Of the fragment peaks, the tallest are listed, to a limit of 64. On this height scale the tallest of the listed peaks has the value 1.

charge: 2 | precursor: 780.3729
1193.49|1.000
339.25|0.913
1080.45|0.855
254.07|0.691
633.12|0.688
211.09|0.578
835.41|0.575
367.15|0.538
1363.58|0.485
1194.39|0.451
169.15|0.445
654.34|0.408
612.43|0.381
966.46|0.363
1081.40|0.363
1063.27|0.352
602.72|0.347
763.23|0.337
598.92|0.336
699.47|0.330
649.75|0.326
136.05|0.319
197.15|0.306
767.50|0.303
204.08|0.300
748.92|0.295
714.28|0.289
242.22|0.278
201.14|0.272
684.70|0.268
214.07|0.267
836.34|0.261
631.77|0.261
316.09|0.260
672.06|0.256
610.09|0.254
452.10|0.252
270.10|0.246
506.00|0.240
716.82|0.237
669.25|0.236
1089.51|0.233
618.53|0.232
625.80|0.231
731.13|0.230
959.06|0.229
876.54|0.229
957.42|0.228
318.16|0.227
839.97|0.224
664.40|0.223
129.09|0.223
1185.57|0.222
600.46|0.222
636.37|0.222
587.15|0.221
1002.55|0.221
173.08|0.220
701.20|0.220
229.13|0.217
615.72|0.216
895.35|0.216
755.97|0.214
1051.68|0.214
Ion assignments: 835.41 y9, 966.46 y10 +M, 1080.45 y11 +N, 1193.49 y12 +L, 1363.58 y14 +GI, 197.15 b2 +PV, 254.07 b3 +G, 367.15 b4 +I, 129.09 y1-H2O, 201.14 y2-NH3, 316.09 y3-NH3, 169.15 a2, 339.25 a4, 836.34 y9 13C, 1081.40 y11 13C, 1194.39 y12 13C
Best hit: PVGILNMTDDGGGDAK
Confidence: probable, 90%
Close rivals: n/a
Modifications: none
Elemental formula: C64H106N18O25S
Bond coverage: 6 of 15
Measured neutral mass: 1558.731 Da
Stretches of unproven order: P1-V2, T8-K16

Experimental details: Digestion was done with trypsin. MS2 spectra: HCD, acquired on Orbitrap Fusion. Low-resolution MS/MS; allow 0.5 m/z on fragment masses.